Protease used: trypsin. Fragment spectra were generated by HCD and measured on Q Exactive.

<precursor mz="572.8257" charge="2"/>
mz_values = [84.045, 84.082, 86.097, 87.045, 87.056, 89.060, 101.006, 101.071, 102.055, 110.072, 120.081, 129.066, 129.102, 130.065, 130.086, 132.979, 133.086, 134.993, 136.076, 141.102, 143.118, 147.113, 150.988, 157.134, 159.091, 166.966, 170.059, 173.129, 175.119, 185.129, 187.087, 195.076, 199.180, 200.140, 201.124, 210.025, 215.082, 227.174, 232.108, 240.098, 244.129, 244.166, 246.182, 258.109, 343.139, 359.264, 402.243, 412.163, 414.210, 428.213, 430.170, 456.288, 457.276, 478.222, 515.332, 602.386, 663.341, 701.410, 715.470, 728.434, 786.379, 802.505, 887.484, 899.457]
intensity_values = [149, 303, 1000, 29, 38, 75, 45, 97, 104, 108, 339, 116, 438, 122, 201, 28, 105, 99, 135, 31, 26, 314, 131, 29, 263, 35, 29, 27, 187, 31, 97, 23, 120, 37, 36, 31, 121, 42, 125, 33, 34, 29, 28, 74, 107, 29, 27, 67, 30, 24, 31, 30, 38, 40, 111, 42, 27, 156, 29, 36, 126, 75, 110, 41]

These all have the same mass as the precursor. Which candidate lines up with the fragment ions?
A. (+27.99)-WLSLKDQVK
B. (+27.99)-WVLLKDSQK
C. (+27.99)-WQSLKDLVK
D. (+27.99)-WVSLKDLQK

C, peptide (+27.99)-WQSLKDLVK. Count the b and y ions that match: 4 for A, 2 for B, 11 for C and 2 for D.

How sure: fairly high
Peak labels:
84.045  imm Q-NH3
84.082  imm K-NH3
86.097  imm L/I
101.071  imm Q
129.102  y1-H2O+
130.086  y1-NH3+
147.113  y1+
159.091  imm W
187.087  a1+
215.082  b1+
246.182  y2+
343.139  b2+
359.264  y3+
412.163  b3-H2O+
430.170  b3+
456.288  y4-H2O+
457.276  y8-NH3++
602.386  y5+
715.470  y6+
786.379  b6+
802.505  y7+
899.457  b7+